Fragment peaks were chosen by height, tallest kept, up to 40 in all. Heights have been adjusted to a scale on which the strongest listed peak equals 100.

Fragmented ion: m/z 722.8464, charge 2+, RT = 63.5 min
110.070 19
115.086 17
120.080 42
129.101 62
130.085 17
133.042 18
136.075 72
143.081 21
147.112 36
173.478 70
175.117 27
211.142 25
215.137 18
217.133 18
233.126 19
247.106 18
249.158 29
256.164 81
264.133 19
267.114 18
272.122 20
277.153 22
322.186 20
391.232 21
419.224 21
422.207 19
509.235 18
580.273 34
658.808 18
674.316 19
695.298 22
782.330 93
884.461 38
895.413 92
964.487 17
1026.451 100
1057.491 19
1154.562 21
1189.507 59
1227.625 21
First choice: AALYMISDASGSMK - secure, 99%
Monoisotopic mass: 1443.6738 Da; Precursor mass error: +3.1 ppm; Share of listed intensity explained: 62%; Order not shown by the fragments: G11-M13
Fragment matches: 147.112: y1 | 422.207: y4 | 509.235: y5 | 580.273: y6 | 695.298: y7 | 782.330: y8 | 895.413: y9 | 1026.451: y10 | 1189.507: y11 | 143.081: b2 | 256.164: b3 | 419.224: b4 | 129.101: y1-18 | 130.085: y1-17 | 115.086: a2 | 391.232: a4 | 249.158: internal-LY-28 | 277.153: internal-LY | 136.075: immonium Y

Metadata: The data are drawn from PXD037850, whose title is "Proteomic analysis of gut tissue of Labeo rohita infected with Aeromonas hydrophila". The sample was taken from Labeo rohita. Enzyme used for proteolysis: trypsin. Mass spectrometer Orbitrap Fusion, fragmentation HCD.